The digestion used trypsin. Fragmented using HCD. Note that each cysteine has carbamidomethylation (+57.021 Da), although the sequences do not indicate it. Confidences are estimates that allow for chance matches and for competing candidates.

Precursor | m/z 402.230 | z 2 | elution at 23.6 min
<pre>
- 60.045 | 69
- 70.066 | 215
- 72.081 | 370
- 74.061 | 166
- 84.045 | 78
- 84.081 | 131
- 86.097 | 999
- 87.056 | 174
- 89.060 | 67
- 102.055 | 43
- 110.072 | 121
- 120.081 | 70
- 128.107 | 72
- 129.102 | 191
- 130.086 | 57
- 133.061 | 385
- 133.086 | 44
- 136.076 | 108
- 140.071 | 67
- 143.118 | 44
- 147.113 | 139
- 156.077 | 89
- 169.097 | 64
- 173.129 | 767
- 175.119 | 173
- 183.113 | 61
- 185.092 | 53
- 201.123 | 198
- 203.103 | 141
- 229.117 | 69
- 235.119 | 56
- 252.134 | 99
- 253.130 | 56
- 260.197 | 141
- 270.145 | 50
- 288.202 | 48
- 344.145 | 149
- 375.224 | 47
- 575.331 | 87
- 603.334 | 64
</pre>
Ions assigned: none made
Call: unidentified
Observed mass: 802.445 Da